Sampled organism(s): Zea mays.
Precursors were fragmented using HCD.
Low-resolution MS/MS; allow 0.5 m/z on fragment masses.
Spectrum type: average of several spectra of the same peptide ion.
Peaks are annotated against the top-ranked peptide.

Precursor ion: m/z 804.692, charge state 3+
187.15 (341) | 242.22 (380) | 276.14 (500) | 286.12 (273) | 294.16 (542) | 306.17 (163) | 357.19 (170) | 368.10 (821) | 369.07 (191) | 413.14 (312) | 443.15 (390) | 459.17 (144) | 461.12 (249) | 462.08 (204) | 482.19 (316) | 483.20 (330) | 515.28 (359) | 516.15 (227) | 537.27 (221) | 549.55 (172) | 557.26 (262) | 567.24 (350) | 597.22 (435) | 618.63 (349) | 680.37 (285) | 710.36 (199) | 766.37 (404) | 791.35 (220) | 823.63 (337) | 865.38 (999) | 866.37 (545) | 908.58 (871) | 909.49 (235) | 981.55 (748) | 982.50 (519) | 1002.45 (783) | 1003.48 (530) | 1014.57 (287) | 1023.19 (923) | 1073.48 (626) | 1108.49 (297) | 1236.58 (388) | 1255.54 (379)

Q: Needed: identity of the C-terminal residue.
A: Lysine (K)

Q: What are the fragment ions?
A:
294.16 → y2 +FK
567.24 → y5 +SDA
680.37 → y6 +L
865.38 → y8 +GQ
1002.45 → y9 +H
1073.48 → y10 +A
537.27 → y10²⁺
1236.58 → y11 +Y
618.63 → y11²⁺
413.14 → y11³⁺
766.37 → y13²⁺ +FF
823.63 → y14²⁺ +D
549.55 → y14³⁺
908.58 → y16²⁺ +IG
1023.19 → y18²⁺ +ND
368.10 → b3 +M(+15.99)GY
482.19 → b4 +N
597.22 → b5 +D
710.36 → b6 +I
276.14 → y2-H2O
791.35 → y7-NH3
369.07 → b3 iso1
866.37 → y8 iso1
1003.48 → y9 iso1

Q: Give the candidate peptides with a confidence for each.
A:
1. M(+15.99)GYNDIGDFFYAHGQLSDAFK | high, 99%